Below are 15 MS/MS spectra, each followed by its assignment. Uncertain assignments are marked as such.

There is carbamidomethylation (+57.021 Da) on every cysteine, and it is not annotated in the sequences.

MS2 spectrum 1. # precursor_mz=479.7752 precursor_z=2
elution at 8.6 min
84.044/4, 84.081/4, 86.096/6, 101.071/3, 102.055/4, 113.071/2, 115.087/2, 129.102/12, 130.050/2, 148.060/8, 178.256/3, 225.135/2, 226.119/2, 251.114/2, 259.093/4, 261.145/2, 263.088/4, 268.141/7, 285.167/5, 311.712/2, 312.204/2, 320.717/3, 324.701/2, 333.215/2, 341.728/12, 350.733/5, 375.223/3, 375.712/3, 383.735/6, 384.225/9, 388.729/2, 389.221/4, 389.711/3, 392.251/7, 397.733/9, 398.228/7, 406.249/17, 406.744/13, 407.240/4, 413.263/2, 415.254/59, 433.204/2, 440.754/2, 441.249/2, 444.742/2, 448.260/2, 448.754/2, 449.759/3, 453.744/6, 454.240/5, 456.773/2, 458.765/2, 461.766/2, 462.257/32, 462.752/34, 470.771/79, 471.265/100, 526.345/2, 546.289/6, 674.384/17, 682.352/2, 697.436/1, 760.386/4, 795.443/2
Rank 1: QRKLREE (more likely than not, 75%)
Observed mass: 957.536 Da
What each peak is: 148.06 y1; 433.20 y3; 546.29 y4; 674.38 y5; 285.17 b2; 413.26 b3; 526.35 b4; 341.73 b5 2+; 406.25 b6 2+; 130.05 y1-H2O; 259.09 y2-H2O; 406.74 y6-H2O 2+; 268.14 b2-NH3; 333.22 b5-NH3 2+; 397.73 b6-NH3 2+; 101.07 a1; 470.77 prec-H2O 2+; 471.27 prec-NH3 2+; 84.04 imm. E-H2O; 84.08 imm. K-NH3; 86.10 imm. L/I; 102.06 imm. E

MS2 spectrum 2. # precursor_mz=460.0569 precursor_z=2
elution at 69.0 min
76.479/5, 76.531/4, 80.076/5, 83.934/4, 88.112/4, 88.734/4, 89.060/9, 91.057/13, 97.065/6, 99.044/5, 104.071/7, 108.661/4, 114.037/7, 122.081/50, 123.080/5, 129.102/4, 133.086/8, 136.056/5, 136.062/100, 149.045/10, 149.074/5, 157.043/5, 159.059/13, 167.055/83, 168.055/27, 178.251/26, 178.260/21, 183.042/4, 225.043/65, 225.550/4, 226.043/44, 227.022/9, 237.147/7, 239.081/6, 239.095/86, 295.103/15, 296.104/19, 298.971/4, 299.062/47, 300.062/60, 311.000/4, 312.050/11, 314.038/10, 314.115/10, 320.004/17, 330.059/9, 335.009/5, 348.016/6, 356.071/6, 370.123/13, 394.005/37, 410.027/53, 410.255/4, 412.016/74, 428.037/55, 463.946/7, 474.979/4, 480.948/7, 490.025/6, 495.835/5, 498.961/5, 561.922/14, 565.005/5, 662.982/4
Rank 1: unassigned
Observed mass: 918.099 Da

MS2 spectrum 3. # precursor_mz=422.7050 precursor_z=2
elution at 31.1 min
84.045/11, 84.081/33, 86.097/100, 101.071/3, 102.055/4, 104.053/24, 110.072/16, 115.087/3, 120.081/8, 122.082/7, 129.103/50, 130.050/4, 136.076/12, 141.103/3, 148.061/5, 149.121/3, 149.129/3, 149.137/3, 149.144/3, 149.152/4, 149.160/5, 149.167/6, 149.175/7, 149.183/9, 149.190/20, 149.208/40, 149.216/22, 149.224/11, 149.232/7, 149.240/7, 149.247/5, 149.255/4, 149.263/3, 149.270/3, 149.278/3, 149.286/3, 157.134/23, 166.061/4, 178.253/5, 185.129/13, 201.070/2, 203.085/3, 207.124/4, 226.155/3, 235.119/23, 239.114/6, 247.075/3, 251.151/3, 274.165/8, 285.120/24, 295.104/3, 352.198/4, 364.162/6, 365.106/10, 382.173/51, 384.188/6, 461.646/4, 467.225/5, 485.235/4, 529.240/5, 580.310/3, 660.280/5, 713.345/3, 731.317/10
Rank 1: IAMFPHE (almost certain, 98%)
PTMs: none | Observed mass: 843.395 Da
What each peak is: 148.06 y1; 285.12 y2; 382.17 y3; 529.24 y4; 660.28 y5; 731.32 y6; 185.13 b2; 130.05 y1-H2O; 364.16 y3-H2O; 157.13 a2; 203.09 AM internal; 207.12 PH-CO internal; 235.12 PH internal; 84.05 imm. E-H2O; 86.10 imm. L/I; 102.06 imm. E; 104.05 imm. M; 110.07 imm. H; 120.08 imm. F

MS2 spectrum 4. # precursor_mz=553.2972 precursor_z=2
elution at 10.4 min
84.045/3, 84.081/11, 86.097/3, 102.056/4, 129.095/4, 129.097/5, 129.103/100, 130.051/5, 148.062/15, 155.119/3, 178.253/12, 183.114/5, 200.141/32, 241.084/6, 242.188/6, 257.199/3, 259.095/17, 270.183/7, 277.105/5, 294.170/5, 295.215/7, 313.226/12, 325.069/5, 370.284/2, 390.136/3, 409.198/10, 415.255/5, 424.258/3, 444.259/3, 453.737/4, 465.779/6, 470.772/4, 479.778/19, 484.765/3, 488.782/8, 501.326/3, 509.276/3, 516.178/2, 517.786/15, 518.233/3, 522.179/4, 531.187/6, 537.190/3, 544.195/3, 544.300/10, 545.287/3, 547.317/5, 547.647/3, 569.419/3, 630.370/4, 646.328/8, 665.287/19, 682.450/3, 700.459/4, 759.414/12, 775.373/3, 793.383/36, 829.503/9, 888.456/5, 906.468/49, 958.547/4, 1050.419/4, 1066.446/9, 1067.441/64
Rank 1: AKIKKMEEE (almost certain, 99%)
PTMs: none | Observed mass: 1104.580 Da
What each peak is: 148.06 y1; 277.11 y2; 537.19 y4; 665.29 y5; 793.38 y6; 906.47 y7; 453.74 y7 2+; 517.79 y8 2+; 200.14 b2; 313.23 b3; 569.42 b5; 700.46 b6; 829.50 b7; 415.26 b7 2+; 958.55 b8; 479.78 b8 2+; 130.05 y1-H2O; 259.10 y2-H2O; 775.37 y6-H2O; 888.46 y7-H2O; 509.28 y8-NH3 2+; 183.11 b2-NH3; 295.22 b3-H2O; 682.45 b6-H2O; 470.77 b8-H2O 2+; 544.30 prec-H2O 2+; 242.19 KI internal; 257.20 KK internal; 370.28 KIK internal; 390.14 MEE internal; 501.33 IKKM internal; 518.23 KMEE internal; 84.05 imm. E-H2O; 84.08 imm. K-NH3; 86.10 imm. L/I; 102.06 imm. E

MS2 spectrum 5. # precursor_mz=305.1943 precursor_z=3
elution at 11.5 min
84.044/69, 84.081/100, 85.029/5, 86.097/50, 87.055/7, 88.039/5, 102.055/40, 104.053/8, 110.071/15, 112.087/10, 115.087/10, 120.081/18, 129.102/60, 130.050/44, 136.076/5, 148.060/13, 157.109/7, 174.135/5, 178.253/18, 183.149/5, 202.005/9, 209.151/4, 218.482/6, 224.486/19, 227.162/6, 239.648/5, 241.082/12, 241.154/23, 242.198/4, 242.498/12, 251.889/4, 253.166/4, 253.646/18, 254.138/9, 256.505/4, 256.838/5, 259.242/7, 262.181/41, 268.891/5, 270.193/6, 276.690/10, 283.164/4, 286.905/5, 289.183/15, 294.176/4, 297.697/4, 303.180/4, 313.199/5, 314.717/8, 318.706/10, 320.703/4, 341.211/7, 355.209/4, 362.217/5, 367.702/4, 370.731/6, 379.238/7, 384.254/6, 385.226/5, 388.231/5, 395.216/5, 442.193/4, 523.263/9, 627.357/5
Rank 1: RIARRLE (more likely than not, 70%)
Observed mass: 912.561 Da
What each peak is: 148.06 y1; 379.24 y6 2+; 270.19 b2; 130.05 y1-H2O; 627.36 y5-NH3; 370.73 y6-NH3 2+; 253.17 b2-NH3; 318.71 b5-NH3 2+; 242.20 a2; 84.04 imm. E-H2O; 86.10 imm. L/I; 102.06 imm. E; 112.09 imm. R-NH3

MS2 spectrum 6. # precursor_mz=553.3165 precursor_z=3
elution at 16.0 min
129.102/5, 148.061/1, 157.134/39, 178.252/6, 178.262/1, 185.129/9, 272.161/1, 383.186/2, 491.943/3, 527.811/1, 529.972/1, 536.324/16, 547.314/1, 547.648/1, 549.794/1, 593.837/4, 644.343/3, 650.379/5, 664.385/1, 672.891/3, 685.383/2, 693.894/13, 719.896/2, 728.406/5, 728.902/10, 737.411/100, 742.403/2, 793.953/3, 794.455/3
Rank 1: AISSLDGKNRRKLAE (almost certain, 99%)
PTMs: none | Observed mass: 1656.928 Da
What each peak is: 148.06 y1; 536.32 y9 2+; 593.84 y10 2+; 650.38 y11 2+; 693.89 y12 2+; 737.41 y13 2+; 491.94 y13 3+; 793.95 y14 2+; 185.13 b2; 272.16 b3; 527.81 y9-NH3 2+; 685.38 y12-NH3 2+; 728.41 y13-H2O 2+; 728.90 y13-NH3 2+; 157.13 a2; 547.31 prec-H2O 3+; 547.65 prec-H2O 3+ isotope; 794.46 y14 2+ isotope

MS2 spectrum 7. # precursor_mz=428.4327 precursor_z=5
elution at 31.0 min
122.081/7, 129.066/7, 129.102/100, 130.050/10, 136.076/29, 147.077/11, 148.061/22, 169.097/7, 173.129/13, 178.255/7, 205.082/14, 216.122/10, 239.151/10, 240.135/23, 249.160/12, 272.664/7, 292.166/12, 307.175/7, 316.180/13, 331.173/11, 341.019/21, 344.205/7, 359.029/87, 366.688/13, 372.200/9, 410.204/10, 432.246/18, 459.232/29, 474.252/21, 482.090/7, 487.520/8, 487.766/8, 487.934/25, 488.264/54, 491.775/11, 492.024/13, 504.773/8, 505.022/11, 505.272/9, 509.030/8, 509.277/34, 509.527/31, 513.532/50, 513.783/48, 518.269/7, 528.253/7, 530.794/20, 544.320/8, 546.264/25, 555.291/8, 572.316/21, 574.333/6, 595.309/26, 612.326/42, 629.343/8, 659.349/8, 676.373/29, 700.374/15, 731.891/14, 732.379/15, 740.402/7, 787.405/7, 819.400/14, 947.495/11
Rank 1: unknown
Observed mass: 2137.127 Da

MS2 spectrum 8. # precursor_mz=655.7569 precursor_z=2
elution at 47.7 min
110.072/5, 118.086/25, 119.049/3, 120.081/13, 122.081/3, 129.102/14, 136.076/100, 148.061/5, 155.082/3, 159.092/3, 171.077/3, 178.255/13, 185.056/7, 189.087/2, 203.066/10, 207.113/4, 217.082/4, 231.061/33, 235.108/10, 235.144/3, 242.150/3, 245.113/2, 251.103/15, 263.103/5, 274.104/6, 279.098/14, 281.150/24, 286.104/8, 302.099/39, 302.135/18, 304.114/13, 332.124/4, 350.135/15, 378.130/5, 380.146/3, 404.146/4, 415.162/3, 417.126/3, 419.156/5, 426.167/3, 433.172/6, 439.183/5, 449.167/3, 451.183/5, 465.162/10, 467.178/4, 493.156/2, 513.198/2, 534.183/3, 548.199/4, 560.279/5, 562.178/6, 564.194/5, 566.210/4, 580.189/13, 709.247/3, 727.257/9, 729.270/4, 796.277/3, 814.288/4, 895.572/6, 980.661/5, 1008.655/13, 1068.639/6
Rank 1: DDAYDFSTDYV (almost certain, 99%)
PTMs: none | Observed mass: 1309.499 Da
What each peak is: 118.09 y1; 281.15 y2; 231.06 b2; 302.10 b3; 465.16 b4; 580.19 b5; 727.26 b6; 814.29 b7; 562.18 b5-H2O; 709.25 b6-H2O; 796.28 b7-H2O; 203.07 a2; 274.10 a3; 171.08 ST-H2O internal; 189.09 ST internal; 207.11 AY-CO internal; 217.08 TD internal; 235.11 AY internal; 251.10 YD-CO internal; 263.10 DF internal; 279.10 YD internal; 286.10 STD-H2O internal; 304.11 STD internal; 350.14 DAY internal; 380.15 TDY internal; 426.17 YDF internal; 451.18 DFST internal; 467.18 STDY internal; 513.20 YDFS internal; 120.08 imm. F; 136.08 imm. Y

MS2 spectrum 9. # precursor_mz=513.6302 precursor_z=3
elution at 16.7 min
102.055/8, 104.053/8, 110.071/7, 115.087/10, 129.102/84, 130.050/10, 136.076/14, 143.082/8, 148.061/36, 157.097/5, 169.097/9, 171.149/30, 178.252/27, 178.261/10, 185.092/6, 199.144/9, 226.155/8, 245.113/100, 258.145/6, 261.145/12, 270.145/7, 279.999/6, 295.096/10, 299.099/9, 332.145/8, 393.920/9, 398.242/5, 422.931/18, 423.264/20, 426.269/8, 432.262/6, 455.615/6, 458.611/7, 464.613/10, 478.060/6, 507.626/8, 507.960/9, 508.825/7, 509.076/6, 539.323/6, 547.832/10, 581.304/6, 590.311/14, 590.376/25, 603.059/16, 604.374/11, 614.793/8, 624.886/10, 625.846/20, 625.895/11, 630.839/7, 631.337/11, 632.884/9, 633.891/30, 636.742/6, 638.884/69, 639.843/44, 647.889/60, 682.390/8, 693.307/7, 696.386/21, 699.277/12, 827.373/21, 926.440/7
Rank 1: AAAQRRLAKQISPE (highly likely, 90%)
PTMs: none | Observed mass: 1537.869 Da
What each peak is: 148.06 y1; 245.11 y2; 332.15 y3; 143.08 b2; 547.83 b10 2+; 604.37 b11 2+; 647.89 b12 2+; 130.05 y1-H2O; 539.32 b10-NH3 2+; 638.88 b12-H2O 2+; 115.09 a2; 507.63 prec-H2O 3+; 507.96 prec-NH3 3+; 102.06 imm. E

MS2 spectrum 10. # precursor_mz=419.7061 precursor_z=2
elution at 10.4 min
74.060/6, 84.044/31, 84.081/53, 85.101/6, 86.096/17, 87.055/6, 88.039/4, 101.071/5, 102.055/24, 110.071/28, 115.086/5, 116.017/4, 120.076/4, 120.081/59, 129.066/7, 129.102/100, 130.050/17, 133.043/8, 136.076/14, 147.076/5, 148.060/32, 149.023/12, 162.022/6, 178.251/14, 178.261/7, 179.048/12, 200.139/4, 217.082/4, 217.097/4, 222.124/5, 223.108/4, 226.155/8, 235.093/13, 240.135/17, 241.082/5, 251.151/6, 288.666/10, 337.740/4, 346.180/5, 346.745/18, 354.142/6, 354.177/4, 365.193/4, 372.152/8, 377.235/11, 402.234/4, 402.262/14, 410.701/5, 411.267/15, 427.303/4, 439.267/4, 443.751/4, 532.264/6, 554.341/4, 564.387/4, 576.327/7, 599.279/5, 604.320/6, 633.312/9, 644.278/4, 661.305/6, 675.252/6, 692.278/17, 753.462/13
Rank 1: (pyro)-QKNLHSE (highly likely, 95%)
PTMs: cyclisation to pyroglutamate on the N-terminus | Observed mass: 837.398 Da
What each peak is: 148.06 y1; 235.09 y2; 372.15 y3; 599.28 y5; 240.14 b2; 354.18 b3; 604.32 b5; 346.18 b6 2+; 130.05 y1-H2O; 217.08 y2-H2O; 354.14 y3-H2O; 222.12 b2-H2O; 223.11 b2-NH3; 84.04 a1; 576.33 a5; 410.70 prec-H2O 2+; 365.19 NLH internal; 84.08 imm. K-NH3; 86.10 imm. L/I; 87.06 imm. N; 101.07 imm. Q; 102.06 imm. E; 110.07 imm. H

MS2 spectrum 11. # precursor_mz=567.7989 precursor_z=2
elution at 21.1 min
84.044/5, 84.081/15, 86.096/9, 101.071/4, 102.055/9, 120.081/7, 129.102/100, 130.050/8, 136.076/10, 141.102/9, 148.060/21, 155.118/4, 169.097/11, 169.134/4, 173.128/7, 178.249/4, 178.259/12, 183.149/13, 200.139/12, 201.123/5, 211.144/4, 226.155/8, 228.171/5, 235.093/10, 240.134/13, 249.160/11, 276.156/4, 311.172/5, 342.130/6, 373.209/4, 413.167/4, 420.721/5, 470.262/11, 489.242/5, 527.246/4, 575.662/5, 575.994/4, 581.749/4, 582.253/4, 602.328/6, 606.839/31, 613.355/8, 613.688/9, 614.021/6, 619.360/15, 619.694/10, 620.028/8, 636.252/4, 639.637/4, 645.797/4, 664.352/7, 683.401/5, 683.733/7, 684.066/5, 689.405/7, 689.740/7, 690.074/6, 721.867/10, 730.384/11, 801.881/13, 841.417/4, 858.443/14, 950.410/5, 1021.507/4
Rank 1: LYQQLQRGE (almost certain, 99%)
PTMs: none | Observed mass: 1133.583 Da
What each peak is: 148.06 y1; 489.24 y4; 602.33 y5; 730.38 y6; 858.44 y7; 1021.51 y8; 130.05 y1-H2O; 841.42 y7-NH3; 420.72 y7-H2O 2+; 249.16 a2; 84.04 imm. E-H2O; 86.10 imm. L/I; 101.07 imm. Q; 102.06 imm. E; 136.08 imm. Y

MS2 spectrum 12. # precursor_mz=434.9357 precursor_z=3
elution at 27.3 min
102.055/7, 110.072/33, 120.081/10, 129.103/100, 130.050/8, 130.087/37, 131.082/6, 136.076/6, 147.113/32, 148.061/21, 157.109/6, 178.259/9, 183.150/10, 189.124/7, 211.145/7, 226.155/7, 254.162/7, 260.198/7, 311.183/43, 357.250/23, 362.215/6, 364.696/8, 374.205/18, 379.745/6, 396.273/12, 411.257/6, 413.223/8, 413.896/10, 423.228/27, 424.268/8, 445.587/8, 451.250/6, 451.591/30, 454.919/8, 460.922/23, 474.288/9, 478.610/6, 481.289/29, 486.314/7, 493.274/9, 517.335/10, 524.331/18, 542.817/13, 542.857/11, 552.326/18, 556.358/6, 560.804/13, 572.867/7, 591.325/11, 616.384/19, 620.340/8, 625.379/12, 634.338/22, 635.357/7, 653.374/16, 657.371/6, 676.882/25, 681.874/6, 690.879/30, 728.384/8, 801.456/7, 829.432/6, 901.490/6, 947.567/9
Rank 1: AAQKGFNKVVLK (more likely than not, 80%)
Observed mass: 1301.785 Da
What each peak is: 147.11 y1; 260.20 y2; 424.27 y7 2+; 616.38 y11 2+; 411.26 y11 3+; 423.23 b8 2+; 129.10 y1-H2O; 130.09 y1-NH3; 120.08 imm. F

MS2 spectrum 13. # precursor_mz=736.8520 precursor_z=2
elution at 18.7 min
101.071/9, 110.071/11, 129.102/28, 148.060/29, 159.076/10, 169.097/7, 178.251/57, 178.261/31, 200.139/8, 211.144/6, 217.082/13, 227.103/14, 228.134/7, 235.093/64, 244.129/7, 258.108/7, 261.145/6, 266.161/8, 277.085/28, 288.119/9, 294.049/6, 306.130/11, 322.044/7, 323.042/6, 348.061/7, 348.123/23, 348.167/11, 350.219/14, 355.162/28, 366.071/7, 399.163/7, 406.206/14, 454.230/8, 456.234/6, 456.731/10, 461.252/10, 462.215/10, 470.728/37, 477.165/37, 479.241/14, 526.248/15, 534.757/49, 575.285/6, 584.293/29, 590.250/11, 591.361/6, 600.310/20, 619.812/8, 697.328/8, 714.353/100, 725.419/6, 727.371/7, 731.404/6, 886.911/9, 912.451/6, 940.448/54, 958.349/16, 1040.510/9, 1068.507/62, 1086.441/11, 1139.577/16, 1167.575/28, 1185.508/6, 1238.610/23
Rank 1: AARATENPEQVASE (almost certain, 99%)
PTMs: none | Observed mass: 1471.689 Da
What each peak is: 148.06 y1; 235.09 y2; 306.13 y3; 600.31 b6; 714.35 b7; 406.21 b8 2+; 940.45 b9; 470.73 b9 2+; 1068.51 b10; 534.76 b10 2+; 1167.58 b11; 584.29 b11 2+; 1238.61 b12; 619.81 b12 2+; 217.08 y2-H2O; 288.12 y3-H2O; 697.33 b7-NH3; 462.22 b9-NH3 2+; 526.25 b10-NH3 2+; 575.29 b11-H2O 2+; 912.45 a9; 1040.51 a10; 1139.58 a11; 159.08 AS internal; 200.14 QV-CO internal; 227.10 PE internal; 228.13 QV internal; 258.11 EQ internal; 355.16 PEQ internal; 454.23 PEQV internal; 101.07 imm. Q

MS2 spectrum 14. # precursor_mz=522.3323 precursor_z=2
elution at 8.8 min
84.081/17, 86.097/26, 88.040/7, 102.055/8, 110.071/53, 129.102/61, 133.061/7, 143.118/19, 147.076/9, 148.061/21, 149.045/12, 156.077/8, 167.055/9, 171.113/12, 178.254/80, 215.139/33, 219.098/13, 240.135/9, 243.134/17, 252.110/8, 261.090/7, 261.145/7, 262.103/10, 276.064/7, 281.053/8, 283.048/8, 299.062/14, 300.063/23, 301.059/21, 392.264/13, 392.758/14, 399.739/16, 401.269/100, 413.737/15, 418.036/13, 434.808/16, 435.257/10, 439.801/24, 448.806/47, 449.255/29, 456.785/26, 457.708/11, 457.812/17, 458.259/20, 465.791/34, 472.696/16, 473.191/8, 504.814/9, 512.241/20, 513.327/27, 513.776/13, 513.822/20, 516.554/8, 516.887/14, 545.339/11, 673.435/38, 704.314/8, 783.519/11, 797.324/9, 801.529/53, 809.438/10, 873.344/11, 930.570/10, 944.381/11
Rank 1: LEKKRKLE (highly likely, 90%)
PTMs: none | Observed mass: 1042.650 Da
What each peak is: 148.06 y1; 261.15 y2; 545.34 y4; 673.44 y5; 801.53 y6; 401.27 y6 2+; 930.57 y7; 465.79 y7 2+; 243.13 b2; 783.52 b6; 392.26 b6 2+; 448.81 b7 2+; 392.76 y6-NH3 2+; 456.79 y7-H2O 2+; 439.80 b7-H2O 2+; 215.14 a2; 513.33 prec-H2O 2+; 513.82 prec-NH3 2+; 84.08 imm. K-NH3; 86.10 imm. L/I; 102.06 imm. E

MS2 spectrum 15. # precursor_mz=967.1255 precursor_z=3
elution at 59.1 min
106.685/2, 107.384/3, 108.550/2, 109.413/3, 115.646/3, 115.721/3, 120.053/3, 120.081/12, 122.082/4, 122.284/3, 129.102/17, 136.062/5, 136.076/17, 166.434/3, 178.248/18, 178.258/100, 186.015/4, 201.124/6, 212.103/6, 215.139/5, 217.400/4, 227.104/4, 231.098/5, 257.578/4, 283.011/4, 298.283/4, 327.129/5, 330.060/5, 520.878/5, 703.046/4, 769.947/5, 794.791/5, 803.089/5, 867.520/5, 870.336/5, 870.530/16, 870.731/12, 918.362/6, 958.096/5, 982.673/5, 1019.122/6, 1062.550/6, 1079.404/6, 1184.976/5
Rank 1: no reliable match
Observed mass: 2898.355 Da

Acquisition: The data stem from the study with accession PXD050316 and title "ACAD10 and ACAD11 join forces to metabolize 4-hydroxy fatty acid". This one is from Homo sapiens. The protein sample was treated with Glu-C for digestion. Instrument = Orbitrap Fusion Lumos; fragmentation = HCD.